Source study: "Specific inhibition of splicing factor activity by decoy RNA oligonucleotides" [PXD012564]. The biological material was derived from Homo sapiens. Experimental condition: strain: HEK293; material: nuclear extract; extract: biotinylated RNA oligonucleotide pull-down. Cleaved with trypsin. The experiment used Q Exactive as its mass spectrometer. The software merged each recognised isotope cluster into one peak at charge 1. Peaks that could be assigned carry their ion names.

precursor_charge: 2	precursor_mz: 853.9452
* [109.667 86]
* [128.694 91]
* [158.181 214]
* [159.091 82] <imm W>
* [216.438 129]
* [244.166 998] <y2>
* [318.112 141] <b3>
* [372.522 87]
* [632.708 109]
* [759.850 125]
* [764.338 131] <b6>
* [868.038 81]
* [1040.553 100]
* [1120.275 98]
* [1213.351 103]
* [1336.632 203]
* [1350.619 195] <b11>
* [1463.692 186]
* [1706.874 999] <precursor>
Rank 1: MADFWLTEKDLIPK [90%]
Modifications: none
Mass error: +0.5 ppm
Share of listed intensity explained: 61%
Backbone bonds with an ion: 4 of 13
Taxon: Homo sapiens
Residues whose order the peaks leave open: M1-D3, F4-L6, T7-L11, P13-K14